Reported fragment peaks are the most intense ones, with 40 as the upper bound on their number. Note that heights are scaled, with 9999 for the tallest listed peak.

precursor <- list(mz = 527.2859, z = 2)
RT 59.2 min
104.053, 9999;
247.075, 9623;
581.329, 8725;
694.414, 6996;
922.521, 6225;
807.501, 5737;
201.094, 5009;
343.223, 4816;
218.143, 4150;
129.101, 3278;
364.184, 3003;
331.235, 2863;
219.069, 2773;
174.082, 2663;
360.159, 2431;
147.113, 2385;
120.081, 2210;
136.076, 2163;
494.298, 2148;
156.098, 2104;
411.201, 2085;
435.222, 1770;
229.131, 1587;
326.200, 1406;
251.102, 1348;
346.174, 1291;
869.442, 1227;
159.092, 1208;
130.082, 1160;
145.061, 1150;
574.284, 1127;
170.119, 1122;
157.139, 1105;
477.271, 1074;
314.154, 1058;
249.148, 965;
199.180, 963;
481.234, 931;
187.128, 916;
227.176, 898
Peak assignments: 147.113 y1 +K; 331.235 y3 +LA; 494.298 y4 +Y; 581.329 y5 +S; 694.414 y6 +L; 807.501 y7 +L; 922.521 y8 +D; 247.075 b2 +MD; 360.159 b3 +L; 129.101 y1-H2O; 477.271 y4-NH3; 199.180 internal-LL-CO; 227.176 internal-LL; 251.102 internal-SY; 435.222 internal-SYLA; 104.053 imm M; 136.076 imm Y
Possible sequences:
1. MDLLSYLAK, high
Modified residues: none
Precursor mass error: -0.4 ppm
Intensity explained: 60%
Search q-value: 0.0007
Stretches of unproven order: L7-A8

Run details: For digestion, trypsin was used.